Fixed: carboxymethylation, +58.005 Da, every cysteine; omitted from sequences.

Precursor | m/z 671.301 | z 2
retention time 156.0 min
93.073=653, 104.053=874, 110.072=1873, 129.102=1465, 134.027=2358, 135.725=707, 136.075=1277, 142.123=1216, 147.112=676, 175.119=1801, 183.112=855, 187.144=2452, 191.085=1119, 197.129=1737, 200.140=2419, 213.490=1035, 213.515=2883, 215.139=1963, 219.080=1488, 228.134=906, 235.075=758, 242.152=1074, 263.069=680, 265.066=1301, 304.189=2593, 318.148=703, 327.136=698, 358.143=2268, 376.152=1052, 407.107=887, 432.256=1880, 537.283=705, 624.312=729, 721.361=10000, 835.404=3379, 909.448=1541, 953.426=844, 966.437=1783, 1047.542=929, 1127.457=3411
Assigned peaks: 175.119 y1 +R, 537.283 y4 +AYQ, 624.312 y5 +S, 721.361 y6 +P, 835.404 y7 +N, 966.437 y8 +M, 1127.457 y9 +C, 215.139 b2 +IT, 376.152 b3 +C, 197.129 b2-H2O, 358.143 b3-H2O, 187.144 a2, 235.075 int. TC-CO, 263.069 int. TC, 407.107 int. CMN, 104.053 imm(M), 136.075 imm(Y)
Sequence: ITCMNPSAYQR [confident]
PTMs: only the fixed ones | Formula: C55H88N16O19S2 | Monoisotopic mass: 1340.5853 Da | Cleavages seen: 7 of 10 | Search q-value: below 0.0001 | Neutral mass: 1340.587 Da | Order not fixed by the main ion series: I1-T2, A8-Q10

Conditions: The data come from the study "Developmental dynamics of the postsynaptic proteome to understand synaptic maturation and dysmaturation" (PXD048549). Species listed for the study: Callithrix jacchus and Mus musculus. The sample: health: normal; time: adult; extract: postsynaptic density fraction. Digestion of the proteins employed trypsin. Mass spectrometer Q Exactive HF-X, fragmentation HCD.